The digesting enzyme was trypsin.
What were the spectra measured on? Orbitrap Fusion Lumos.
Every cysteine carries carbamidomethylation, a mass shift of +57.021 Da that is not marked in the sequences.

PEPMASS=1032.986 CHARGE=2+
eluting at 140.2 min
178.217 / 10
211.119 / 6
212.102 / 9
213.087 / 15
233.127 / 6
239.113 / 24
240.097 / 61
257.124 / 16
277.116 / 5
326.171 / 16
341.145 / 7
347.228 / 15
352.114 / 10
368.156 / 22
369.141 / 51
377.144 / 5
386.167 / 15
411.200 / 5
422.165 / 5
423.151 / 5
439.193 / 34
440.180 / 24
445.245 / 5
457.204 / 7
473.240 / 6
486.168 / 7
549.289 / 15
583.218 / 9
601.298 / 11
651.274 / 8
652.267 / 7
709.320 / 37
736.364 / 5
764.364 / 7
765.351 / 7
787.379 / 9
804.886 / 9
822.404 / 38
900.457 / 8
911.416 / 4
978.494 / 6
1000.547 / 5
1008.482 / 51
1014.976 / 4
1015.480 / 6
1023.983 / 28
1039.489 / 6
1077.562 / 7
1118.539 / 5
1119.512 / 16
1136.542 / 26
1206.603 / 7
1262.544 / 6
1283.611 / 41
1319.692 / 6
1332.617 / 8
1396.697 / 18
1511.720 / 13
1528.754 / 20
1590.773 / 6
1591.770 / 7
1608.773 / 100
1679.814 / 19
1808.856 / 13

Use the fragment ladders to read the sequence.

Precursor m/z = 1032.986, charge = 2+, neutral mass = 2063.957 Da.

y ions, from the C-terminus, starting at water plus a proton (19.018):
y? 347.228: +328.210 = residues left unassigned
y? 549.289: +202.061 = maybe A + M, or D + S; order not shown
y? 709.320: +160.031 = C(+57.02)
y? 822.404: +113.084 = L/I
y? 1008.482: +186.078 = W
y? 1136.542: +128.060 = Q
y? 1283.611: +147.069 = F
y? 1396.697: +113.086 = L/I
y? 1511.720: +115.023 = D
y? 1608.773: +97.053 = P
y? 1679.814: +71.041 = A
y? 1808.856: +129.042 = E
Last y ion to MH+: 256.11 = possibly Q + Q

b series, read from the N-terminus, starting from a proton (1.007):
b2 257.124: +256.117 = possibly Q + Q
b3 386.167: +129.043 = E
b4 457.204: +71.037 = A

Putting the steps together: {256.117}EAPDLFQWLC{202.061}{328.210}. This is not a full sequence. Leu and Ile weigh the same, so both are written L.

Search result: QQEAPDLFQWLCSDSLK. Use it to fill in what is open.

QQ weighs 256.117, for the gap of 256.117.
SD weighs 202.059, for the gap of 202.061.
SLK weighs 328.211, for the gap of 328.210.
The whole peptide comes to 2063.962 Da, against 2063.957 measured.

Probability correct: 99%
Peak assignments: internal PD = 213.087, b2-H2O = 239.113, b2-NH3 = 240.097, b2 = 257.124, internal PDL = 326.171, y3 = 347.228, b3-H2O = 368.156, b3-NH3 = 369.141, b3 = 386.167, b4-H2O = 439.193, b4-NH3 = 440.180, b4 = 457.204, internal PDLF = 473.240, y5 = 549.289, internal PDLFQ = 601.298, b6-H2O = 651.274, y6 = 709.320, b7-H2O = 764.364, internal PDLFQW = 787.379, y13²⁺ = 804.886, y7 = 822.404, y8 = 1008.482, precursor-H2O²⁺ = 1023.983, b9-H2O = 1039.489, y9-H2O = 1118.539, y9-NH3 = 1119.512, y9 = 1136.542, y10 = 1283.611, y11 = 1396.697, y12 = 1511.720, y13-H2O = 1590.773, y13-H2O+i = 1591.770, y13 = 1608.773, y14 = 1679.814, y15 = 1808.856